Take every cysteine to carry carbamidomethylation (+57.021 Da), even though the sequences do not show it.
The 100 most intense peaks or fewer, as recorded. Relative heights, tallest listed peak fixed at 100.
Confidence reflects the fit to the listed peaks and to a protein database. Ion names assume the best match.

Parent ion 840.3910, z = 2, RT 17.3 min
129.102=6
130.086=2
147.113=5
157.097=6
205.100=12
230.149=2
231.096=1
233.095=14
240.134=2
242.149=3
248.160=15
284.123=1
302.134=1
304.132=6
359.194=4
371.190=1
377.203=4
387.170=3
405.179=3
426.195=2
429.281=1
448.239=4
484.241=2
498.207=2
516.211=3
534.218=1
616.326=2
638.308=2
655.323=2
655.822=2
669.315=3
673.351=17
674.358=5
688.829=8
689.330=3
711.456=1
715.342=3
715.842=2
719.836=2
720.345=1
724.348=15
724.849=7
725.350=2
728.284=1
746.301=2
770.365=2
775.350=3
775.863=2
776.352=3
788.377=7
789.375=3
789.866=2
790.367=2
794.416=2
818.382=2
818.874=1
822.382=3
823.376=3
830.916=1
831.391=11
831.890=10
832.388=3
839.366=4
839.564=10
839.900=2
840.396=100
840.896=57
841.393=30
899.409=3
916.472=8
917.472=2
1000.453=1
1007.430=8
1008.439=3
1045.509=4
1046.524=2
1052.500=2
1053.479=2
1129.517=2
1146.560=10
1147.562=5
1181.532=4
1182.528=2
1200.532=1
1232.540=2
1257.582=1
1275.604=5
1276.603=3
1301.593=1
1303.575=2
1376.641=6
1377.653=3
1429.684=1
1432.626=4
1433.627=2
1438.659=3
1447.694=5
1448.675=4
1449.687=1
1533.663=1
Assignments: 147.11 [y1] | 248.16 [y2] | 377.20 [y3] | 448.24 [y4] | 616.33 [y6] | 673.35 [y7] | 788.38 [y8] | 916.47 [y9] | 1045.51 [y10] | 1146.56 [y11] | 1275.60 [y12] | 638.31 [y12++] | 1376.64 [y13] | 688.83 [y13++] | 1447.69 [y14] | 724.35 [y14++] | 789.87 [y15++] | 233.10 [b2] | 304.13 [b3] | 405.18 [b4] | 534.22 [b5] | 1007.43 [b9] | 1232.54 [b12] | 1303.58 [b13] | 1432.63 [b14] | 1533.66 [b15] | 129.10 [y1-H2O] | 130.09 [y1-NH3] | 230.15 [y2-H2O] | 359.19 [y3-H2O] | 770.37 [y8-H2O] | 1129.52 [y11-NH3] | 1257.58 [y12-H2O] | 1429.68 [y14-H2O] | 715.34 [y14-H2O++] | 387.17 [b4-H2O] | 516.21 [b5-H2O] | 746.30 [b7-H2O] | 205.10 [a2] | 831.39 [precursor-H2O++] | 840.40 [precursor++] | 231.10 [int. TE] | 240.13 [int. PAA] | 284.12 [int. ATE-H2O] | 302.13 [int. ATE] | 674.36 [y7 isotope] | 689.33 [y13++ isotope] | 715.84 [y14-H2O++ isotope] | 724.85 [y14++ isotope] | 725.35 [y14++ 2nd isotope] | 789.38 [y8 isotope] | 790.37 [y15++ isotope] | 831.89 [precursor-H2O++ isotope] | 832.39 [precursor-H2O++ 2nd isotope] | 840.90 [precursor++ isotope] | 841.39 [precursor++ 2nd isotope] | 917.47 [y9 isotope] | 1008.44 [b9 isotope] | 1147.56 [y11 isotope] | 1276.60 [y12 isotope] | 1377.65 [y13 isotope] | 1433.63 [b14 isotope]
Putative peptide: TMATETEKN[Deamidated]GPAAETK (0.99)
Mods: deamidation on N9; Formula: C68H114N18O29S; Calculated monoisotopic mass: 1678.7720 Da; Error: -2.7 ppm; Explained intensity: 84%; Bond coverage: 14 of 15; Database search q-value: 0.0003; Residues whose order the peaks leave open: P11-A12

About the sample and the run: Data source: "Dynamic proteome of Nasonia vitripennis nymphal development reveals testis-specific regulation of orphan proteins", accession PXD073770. The analysed material came from Nasonia vitripennis. Digestion: trypsin. The measurements were made on Q Exactive HF.